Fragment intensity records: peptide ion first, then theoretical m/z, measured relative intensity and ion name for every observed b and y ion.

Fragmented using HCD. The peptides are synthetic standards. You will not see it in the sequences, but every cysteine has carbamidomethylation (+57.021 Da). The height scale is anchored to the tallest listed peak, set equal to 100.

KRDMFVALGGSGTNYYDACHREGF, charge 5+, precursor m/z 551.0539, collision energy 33
(166.086 100%) <y1>; (200.619 3%) <b3++>; (223.108 8%) <y2>; (323.159 4%) <y5++>
(339.673 9%) <b5++>; (389.207 23%) <b6++>; (400.230 7%) <b3>; (403.174 11%) <y6++>
(424.726 33%) <b7++>; (438.693 30%) <y7++>; (481.268 21%) <b8++>; (496.206 60%) <y8++>
(508.251 30%) <y4>; (509.779 12%) <b9++>; (531.271 8%) <b4>; (538.289 13%) <b10++>
(577.738 77%) <y9++>; (581.805 8%) <b11++>; (610.316 10%) <b12++>; (645.310 38%) <y5>
(659.269 53%) <y10++>; (678.339 20%) <b5>; (716.291 33%) <y11++>; (717.862 4%) <b14++>
(777.408 15%) <b6>; (805.341 21%) <y6>; (848.445 19%) <b7>; (876.378 23%) <y7>
(961.529 8%) <b8>; (991.405 26%) <y8>; (1154.468 12%) <y9>

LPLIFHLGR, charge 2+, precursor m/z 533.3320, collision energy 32
(175.119 5%) <y1>; (211.144 55%) <b2>; (232.140 6%) <y2>; (241.645 3%) <y4++>
(315.180 5%) <y5++>; (324.228 32%) <b3>; (345.224 9%) <y3>; (371.722 11%) <y6++>
(428.264 12%) <y7++>; (437.312 5%) <b4>; (476.790 100%) <y8++>; (482.283 29%) <y4>
(584.381 1%) <b5>; (629.352 73%) <y5>; (721.440 2%) <b6>; (742.436 53%) <y6>
(834.524 1%) <b7>; (855.520 42%) <y7>; (891.545 1%) <b8>; (952.573 13%) <y8>

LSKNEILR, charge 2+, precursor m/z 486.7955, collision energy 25
(175.119 11%) <y1>; (201.123 12%) <b2>; (288.203 6%) <y2>; (329.218 5%) <b3>
(386.737 82%) <y6++>; (401.287 10%) <y3>; (430.253 100%) <y7++>; (443.261 5%) <b4>
(530.330 14%) <y4>; (572.304 4%) <b5>; (644.373 69%) <y5>; (685.388 3%) <b6>
(772.468 25%) <y6>; (798.472 3%) <b7>; (859.500 20%) <y7>